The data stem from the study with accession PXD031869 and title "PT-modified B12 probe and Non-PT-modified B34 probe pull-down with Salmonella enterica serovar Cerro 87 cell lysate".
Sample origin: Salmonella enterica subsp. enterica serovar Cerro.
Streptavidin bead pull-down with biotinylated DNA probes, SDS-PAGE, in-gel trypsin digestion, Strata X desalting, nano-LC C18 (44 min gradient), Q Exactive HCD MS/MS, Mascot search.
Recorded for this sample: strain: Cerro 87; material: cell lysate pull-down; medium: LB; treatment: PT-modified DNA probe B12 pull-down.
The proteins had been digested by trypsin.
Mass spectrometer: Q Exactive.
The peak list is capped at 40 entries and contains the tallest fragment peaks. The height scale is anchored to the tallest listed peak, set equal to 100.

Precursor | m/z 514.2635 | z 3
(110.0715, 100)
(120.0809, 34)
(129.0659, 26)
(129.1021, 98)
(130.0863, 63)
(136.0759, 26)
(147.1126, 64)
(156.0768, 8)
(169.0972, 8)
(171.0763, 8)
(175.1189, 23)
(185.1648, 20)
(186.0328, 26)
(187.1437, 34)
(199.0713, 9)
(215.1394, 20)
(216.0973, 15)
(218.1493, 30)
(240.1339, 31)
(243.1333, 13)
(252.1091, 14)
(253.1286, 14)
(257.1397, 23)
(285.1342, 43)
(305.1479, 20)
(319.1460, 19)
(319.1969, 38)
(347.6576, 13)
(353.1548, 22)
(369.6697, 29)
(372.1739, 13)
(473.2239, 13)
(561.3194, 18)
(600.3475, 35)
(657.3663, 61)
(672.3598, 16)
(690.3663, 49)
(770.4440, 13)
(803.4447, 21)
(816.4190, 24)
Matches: {"TNHFHTIEELTAK": "very strong"}
Share of listed intensity explained: 69%; Bond coverage: 9 of 12; Precursor neutral mass: 1539.769 Da; Termini: one end was not made by the enzyme; Residues the ladder does not order: T1-N2, F4-H5, E9-L10
Marked peaks:
(110.0715, 100) Imm-H
(120.0809, 34) Imm-F
(129.0659, 26) ?
(129.1021, 98) y1-H2O
(130.0863, 63) y1-NH3
(136.0759, 26) ?
(147.1126, 64) y1
(156.0768, 8) ?
(169.0972, 8) ?
(171.0763, 8) ?
(175.1189, 23) ?
(185.1648, 20) ?
(186.0328, 26) ?
(187.1437, 34) int. TI-CO
(199.0713, 9) b2-NH3
(215.1394, 20) int. TI
(216.0973, 15) b2
(218.1493, 30) y2
(240.1339, 31) ?
(243.1333, 13) int. IE
(252.1091, 14) int. NH
(253.1286, 14) ?
(257.1397, 23) int. HF-CO
(285.1342, 43) int. HF
(305.1479, 20) ?
(319.1460, 19) b5(2+)
(319.1969, 38) y3
(347.6576, 13) ?
(353.1548, 22) b3
(369.6697, 29) b6(2+)
(372.1739, 13) int. IEE
(473.2239, 13) int. TIEE
(561.3194, 18) y5
(600.3475, 35) ?
(657.3663, 61) ?
(672.3598, 16) y6-H2O
(690.3663, 49) y6
(770.4440, 13) ?
(803.4447, 21) y7
(816.4190, 24) ?